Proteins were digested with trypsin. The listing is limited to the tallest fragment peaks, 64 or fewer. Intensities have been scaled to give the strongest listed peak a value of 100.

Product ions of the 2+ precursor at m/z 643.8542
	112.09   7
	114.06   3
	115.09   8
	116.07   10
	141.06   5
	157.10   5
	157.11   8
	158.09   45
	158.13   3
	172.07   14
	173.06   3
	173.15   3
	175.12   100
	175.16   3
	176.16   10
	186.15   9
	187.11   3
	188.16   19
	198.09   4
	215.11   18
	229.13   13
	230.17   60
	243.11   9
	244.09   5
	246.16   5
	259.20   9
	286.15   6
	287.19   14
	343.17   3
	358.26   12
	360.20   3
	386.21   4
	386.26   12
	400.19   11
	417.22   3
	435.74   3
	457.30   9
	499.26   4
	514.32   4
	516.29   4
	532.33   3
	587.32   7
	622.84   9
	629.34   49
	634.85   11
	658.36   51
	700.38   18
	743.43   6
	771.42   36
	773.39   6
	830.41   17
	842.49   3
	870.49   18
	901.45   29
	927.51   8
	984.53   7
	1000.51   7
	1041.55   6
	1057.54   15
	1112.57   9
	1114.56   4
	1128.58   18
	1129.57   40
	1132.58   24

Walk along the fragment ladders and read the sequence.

With a charge of 2+, the precursor at m/z 643.8542 amounts to 1285.694 Da as a neutral molecule.

y series from the C-terminal end, starting value H2O + H+ (19.018):
y1 175.12: +156.10 = R
y2 246.16: +71.04 = A
y(n) 360.20: +114.04 = perhaps N, or G + G
y(n) 417.22: +57.02 = G
y(n) 516.29: +99.07 = V
y(n) 587.32: +71.03 = A
y(n) 658.36: +71.04 = A
y(n) 773.39: +115.03 = D
y(n) 830.41: +57.02 = G
y(n) 901.45: +71.04 = A
y(n) 1000.51: +99.06 = V
From the final y ion to the full peptide (MH+): 286.19 = G with the terminal +229.16

b ladder from the N-terminus, baseline proton = 1.007:
b1 287.19: +286.18 = G with the terminal +229.16
b2 386.26: +99.07 = V
b3 457.30: +71.04 = A
b4 514.32: +57.02 = G
b5 629.34: +115.02 = D
b6 700.38: +71.04 = A
b7 771.42: +71.04 = A
b8 870.49: +99.07 = V
b9 927.51: +57.02 = G
b10 984.53: +57.02 = G
b11 1041.55: +57.02 = G
Taking water and the last b ion from MH+ leaves 227.14 = a gap consistent with A + R, or L/I + N, or Q + V

The matched sequence, (tmt)-GVAGDAAVGGGAR, has a theoretical mass of 1285.694 Da.

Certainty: 99%
Explained peaks: 112.09 [imm(R-NH3)]; 157.10 [VG internal]; 157.11 [y_1-H2O]; 158.09 [y_1-NH3]; 172.07 [GGG internal]; 173.06 [GD internal]; 175.12 [y_1]; 229.13 [y_2-NH3]; 230.17 [tag ion]; 243.11 [GGGA internal]; 244.09 [AGD internal]; 246.16 [y_2]; 259.20 [a_1]; 286.15 [y_3-NH3]; 287.19 [b_1]; 343.17 [y_4-NH3]; 358.26 [a_2]; 360.20 [y_4]; 386.26 [b_2]; 400.19 [y_5-NH3]; 417.22 [y_5]; 457.30 [b_3]; 499.26 [y_6-NH3]; 514.32 [b_4]; 516.29 [y_6]; 587.32 [y_7]; 629.34 [b_5]; 634.85 [precursor-H2O++]; 658.36 [y_8]; 700.38 [b_6]; 743.43 [a_7]; 771.42 [b_7]; 773.39 [y_9]; 830.41 [y_10]; 842.49 [a_8]; 870.49 [b_8]; 901.45 [y_11]; 927.51 [b_9]; 984.53 [b_10]; 1000.51 [y_12]; 1041.55 [b_11]